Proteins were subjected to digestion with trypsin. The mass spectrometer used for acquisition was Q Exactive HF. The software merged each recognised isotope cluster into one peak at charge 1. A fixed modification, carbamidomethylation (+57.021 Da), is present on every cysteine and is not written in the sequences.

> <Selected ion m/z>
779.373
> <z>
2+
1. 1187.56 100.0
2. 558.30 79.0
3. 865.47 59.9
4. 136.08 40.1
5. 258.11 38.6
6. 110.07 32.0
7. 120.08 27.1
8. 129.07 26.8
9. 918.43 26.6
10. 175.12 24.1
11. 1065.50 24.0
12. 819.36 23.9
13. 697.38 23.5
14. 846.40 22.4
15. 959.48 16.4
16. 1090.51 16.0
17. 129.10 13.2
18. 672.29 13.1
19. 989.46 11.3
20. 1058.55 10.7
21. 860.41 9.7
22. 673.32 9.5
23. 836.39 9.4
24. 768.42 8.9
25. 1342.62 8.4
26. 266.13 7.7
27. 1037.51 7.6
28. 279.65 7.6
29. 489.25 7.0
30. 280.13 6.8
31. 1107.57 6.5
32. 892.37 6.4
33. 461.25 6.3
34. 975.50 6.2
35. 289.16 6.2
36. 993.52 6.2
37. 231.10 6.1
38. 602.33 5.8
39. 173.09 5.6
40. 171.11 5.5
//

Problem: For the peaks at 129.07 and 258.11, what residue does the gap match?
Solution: A gap of 129.04 fits glutamate (E), residue mass 129.04.

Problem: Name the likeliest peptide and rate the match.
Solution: GAELPTEEEIAENR
Certainty: 99%
Close rivals: none close

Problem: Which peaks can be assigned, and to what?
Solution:
* 129.07 = b2
* 175.12 = y1
* 258.11 = b3
* 289.16 = y2
* 489.25 = y4
* 602.33 = y5
* 860.41 = y7
* 989.46 = y8
* 1090.51 = y9
* 1187.56 = y10

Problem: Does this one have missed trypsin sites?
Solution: No.

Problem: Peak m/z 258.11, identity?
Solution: That peak, m/z 258.11, is b3: the first 3 residues (GAE), charge 1+.

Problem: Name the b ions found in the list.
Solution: b2 and b3.